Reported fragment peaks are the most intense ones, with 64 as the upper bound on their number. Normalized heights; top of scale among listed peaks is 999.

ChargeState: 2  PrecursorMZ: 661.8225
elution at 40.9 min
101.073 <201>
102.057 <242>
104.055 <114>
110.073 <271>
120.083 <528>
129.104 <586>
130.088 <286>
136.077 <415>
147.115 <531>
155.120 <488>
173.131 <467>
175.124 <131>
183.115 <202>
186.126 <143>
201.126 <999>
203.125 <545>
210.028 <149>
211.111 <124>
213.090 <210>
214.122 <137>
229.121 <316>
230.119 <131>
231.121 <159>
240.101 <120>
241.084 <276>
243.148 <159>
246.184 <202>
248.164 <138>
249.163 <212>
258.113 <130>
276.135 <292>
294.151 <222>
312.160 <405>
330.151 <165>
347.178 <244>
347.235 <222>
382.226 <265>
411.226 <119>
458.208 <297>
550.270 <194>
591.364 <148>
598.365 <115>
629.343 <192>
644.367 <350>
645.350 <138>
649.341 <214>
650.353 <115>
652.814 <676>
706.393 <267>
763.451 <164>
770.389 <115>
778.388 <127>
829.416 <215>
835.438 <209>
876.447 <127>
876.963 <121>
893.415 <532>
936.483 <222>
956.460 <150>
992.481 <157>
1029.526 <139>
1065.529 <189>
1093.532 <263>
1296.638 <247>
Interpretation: QEETEDMLTVK
Conf.: 0.99
Alternative assignments: none close
Calculated mass: 1321.6071 Da
Precursor mass error: +17.6 ppm
Intensity explained: 29%
Bond coverage: 8 of 10
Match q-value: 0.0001
Neutral mass: 1321.630 Da
Residues the ladder does not order: Q1-E2, M7-L8
Ions assigned: [(147.115, "y1"), (246.184, "y2"), (347.235, "y3"), (591.364, "y5"), (706.393, "y6"), (835.438, "y7"), (936.483, "y8"), (1065.529, "y9"), (258.113, "b2"), (129.104, "y1-H2O"), (130.088, "y1-NH3"), (240.101, "b2-H2O"), (241.084, "b2-NH3"), (101.073, "a1"), (230.119, "a2"), (652.814, "parent-H2O 2+"), (102.057, "immonium E"), (104.055, "immonium M")]
Further peaks fit a co-eluting peptide: EVTVDEVNAAM(ox)K (2+, m/z 661.33): b2 229.121, y2 294.151, y6 649.341, y7 778.388, y8 893.415, y10 1093.532

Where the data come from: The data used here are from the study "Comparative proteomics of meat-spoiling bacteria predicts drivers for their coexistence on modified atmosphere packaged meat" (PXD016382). The sample: material: bacterial cells; medium: meat simulation medium; time: exponential growth phase. Digestion of the proteins employed trypsin. Measured on Q Exactive HF-X (HCD).